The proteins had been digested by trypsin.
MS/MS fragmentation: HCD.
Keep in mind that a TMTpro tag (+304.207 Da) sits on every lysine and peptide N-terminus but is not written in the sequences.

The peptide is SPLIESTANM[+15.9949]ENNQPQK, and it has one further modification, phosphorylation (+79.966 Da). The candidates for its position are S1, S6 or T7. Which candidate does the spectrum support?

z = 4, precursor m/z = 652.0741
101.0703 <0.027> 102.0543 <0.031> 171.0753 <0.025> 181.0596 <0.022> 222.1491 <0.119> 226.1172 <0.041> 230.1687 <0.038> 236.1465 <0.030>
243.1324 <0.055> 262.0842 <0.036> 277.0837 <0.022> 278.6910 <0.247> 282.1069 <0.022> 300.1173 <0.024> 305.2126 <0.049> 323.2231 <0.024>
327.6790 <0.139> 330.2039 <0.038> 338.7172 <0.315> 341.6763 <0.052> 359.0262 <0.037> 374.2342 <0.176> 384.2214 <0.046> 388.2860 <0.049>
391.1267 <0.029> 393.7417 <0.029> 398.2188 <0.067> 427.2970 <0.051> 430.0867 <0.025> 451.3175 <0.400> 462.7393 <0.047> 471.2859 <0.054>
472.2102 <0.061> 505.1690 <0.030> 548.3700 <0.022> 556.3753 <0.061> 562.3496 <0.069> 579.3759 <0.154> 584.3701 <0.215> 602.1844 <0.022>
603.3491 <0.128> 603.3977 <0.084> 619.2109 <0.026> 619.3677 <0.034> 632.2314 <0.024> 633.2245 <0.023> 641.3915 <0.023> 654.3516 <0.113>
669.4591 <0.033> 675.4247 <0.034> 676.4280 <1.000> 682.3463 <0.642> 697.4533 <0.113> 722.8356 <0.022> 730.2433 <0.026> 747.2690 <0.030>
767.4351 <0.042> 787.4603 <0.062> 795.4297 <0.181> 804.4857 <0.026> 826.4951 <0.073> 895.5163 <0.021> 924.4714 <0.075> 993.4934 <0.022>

The modification is on S1: S[+79.9663]PLIESTANM[+15.9949]ENNQPQK. The ion evidence from b(3) at 682.3463, b(4) at 795.4297 and b(5) at 924.4714 matches a modified S1 and not a modification on S6. The assignment to S1 agrees with b(3) at 682.3463, b(4) at 795.4297 and b(5) at 924.4714, while the assignment to T7 does not.

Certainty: secure
Peak annotations:
  676.4280 y(3)
  682.3463 b(3)
  451.3175 y(1)
  338.7172 y(3)^2
  584.3701 b(3)-H3PO4
  795.4297 b(4)
  579.3759 y(2)
  654.3516 a(3)
  697.4533 b(4)-H3PO4
  924.4714 b(5)
  826.4951 b(5)-H3PO4
  562.3496 y(2)-NH3
  787.4603 y(4)-NH3
  472.2102 b(1)
  243.1324 internal IE
  471.2859 b(2)-H3PO4
  305.2126 intact tag
  767.4351 a(4)
  226.1172 internal QP
  330.2039 y(3)-NH3^2
  262.0842 internal NM[+15.9949]
  102.0543 Imm-E
  505.1690 internal NM[+15.9949]EN
  391.1267 internal NM[+15.9949]E
  101.0703 Imm-Q
  804.4857 y(4)
  277.0837 internal M[+15.9949]E
  993.4934 b(6)-H2O